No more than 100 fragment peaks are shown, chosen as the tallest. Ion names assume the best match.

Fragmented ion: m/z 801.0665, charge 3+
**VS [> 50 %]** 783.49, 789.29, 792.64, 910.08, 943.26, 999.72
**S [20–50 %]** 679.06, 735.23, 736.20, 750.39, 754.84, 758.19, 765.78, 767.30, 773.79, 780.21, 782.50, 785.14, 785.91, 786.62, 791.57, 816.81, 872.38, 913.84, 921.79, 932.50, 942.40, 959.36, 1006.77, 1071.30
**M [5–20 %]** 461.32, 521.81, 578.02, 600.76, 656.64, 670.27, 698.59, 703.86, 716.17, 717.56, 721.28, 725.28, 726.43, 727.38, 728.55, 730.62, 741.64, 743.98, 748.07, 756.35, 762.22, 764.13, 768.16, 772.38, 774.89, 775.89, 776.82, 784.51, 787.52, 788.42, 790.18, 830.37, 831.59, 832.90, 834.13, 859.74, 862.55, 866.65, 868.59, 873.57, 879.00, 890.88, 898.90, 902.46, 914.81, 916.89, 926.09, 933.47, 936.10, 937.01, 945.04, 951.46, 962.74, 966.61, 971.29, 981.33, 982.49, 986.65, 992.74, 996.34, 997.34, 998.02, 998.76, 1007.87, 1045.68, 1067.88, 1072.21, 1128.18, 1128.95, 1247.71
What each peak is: 461.32 -> y5 | 831.59 -> y8 | 932.50 -> y9 | 1045.68 -> y10 | 1247.71 -> y12 | 578.02 -> b9++ | 679.06 -> b11++ | 1006.77 -> b17++ | 1071.30 -> b18++ | 1128.18 -> b20++ | 933.47 -> y9 13C
Leading candidate: (+57.02)-ENKNLQQEISDLTEQIAEGGK
Confidence in the match: 0.30
Runners-up: ENK(+57.02)NLQQEISDLTEQIAEGGK (confidence 0.15); E(+57.02)NKNLQQEISDLTEQIAEGGK (confidence 0.05)
Neutral mass: 2400.178 Da

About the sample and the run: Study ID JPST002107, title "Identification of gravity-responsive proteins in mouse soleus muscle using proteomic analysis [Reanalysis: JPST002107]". Organism(s): Mus musculus. Sample conditions: strain: C57BL/6J; material: soleus muscle; treatment: hypergravity. The peptides come from proteins digested with trypsin. Which instrument? LTQ Orbitrap Elite. Fragment masses are of low resolution, good to about 0.5 m/z.